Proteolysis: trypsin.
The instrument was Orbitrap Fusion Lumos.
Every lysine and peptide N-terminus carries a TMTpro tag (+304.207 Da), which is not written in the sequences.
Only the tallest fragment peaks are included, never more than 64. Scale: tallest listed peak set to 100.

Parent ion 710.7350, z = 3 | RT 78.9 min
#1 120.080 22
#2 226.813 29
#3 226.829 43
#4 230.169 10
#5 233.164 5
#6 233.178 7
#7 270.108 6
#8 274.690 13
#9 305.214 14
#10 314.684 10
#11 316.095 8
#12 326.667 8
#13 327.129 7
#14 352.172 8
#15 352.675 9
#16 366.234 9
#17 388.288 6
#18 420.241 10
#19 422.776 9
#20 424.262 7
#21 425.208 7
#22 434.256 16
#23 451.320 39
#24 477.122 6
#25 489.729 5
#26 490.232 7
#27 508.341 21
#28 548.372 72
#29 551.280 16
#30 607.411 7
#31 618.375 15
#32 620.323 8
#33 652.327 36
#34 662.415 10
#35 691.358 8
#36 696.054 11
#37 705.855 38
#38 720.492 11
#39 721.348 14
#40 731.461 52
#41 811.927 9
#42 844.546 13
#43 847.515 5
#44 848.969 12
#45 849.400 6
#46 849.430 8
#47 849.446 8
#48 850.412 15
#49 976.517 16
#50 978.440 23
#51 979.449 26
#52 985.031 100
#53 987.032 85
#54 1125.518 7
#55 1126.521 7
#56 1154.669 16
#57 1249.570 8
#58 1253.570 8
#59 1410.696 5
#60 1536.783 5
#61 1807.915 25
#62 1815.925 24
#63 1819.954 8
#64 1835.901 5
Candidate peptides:
  EGEATLAPSLDLVGK and a sodium ion in place of a proton (+21.982 Da), position not fixed by the fragments, probability 40%
Peak annotations:
- y1, 451.320
- y2, 508.341
- y8, 1154.669
- b7, 976.517
- b1, 434.256
- whole tag, 305.214
- y14 2+, 848.969
- y4, 720.492
- b3, 620.323
- b4, 691.358
- y3, 607.411
- b11, 1410.696